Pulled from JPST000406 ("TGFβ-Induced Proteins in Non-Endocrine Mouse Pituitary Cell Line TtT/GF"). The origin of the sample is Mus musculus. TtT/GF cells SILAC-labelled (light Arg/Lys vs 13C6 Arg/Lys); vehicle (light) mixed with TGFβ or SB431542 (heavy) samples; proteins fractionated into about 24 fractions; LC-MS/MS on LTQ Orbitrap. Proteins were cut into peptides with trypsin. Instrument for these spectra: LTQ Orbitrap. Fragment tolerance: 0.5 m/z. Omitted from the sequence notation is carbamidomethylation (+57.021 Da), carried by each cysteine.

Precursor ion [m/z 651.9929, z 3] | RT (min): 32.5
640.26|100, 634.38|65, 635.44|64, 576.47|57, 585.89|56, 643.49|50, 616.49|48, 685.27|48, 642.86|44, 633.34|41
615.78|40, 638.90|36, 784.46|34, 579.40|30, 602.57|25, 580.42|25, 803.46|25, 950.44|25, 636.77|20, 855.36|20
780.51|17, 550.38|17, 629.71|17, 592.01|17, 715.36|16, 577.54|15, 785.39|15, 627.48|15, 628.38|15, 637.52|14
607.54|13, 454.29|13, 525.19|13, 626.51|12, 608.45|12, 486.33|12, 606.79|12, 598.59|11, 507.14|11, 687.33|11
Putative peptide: QHQQAPLPAQAVCADGTR[Label:13C(6)] [high]
Explained intensity: 28% | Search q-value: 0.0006 | Species: Mus musculus
Annotated peaks:
640.26|100 [unassigned], 634.38|65 [unassigned], 635.44|64 [unassigned], 576.47|57 [y11^2+], 585.89|56 [b11^2+], 643.49|50 [unassigned], 616.49|48 [unassigned], 685.27|48 [y6], 642.86|44 [unassigned], 633.34|41 [unassigned]
615.78|40 [unassigned], 638.90|36 [unassigned], 784.46|34 [y7], 579.40|30 [unassigned], 602.57|25 [unassigned], 580.42|25 [unassigned], 803.46|25 [b7], 950.44|25 [unassigned], 636.77|20 [unassigned], 855.36|20 [y8]
780.51|17 [unassigned], 550.38|17 [b10^2+], 629.71|17 [unassigned], 592.01|17 [unassigned], 715.36|16 [b13^2+], 577.54|15 [unassigned], 785.39|15 [unassigned], 627.48|15 [unassigned], 628.38|15 [unassigned], 637.52|14 [unassigned]
607.54|13 [unassigned], 454.29|13 [y4], 525.19|13 [y5], 626.51|12 [b12-H2O^2+], 608.45|12 [unassigned], 486.33|12 [b9^2+], 606.79|12 [unassigned], 598.59|11 [unassigned], 507.14|11 [unassigned], 687.33|11 [unassigned]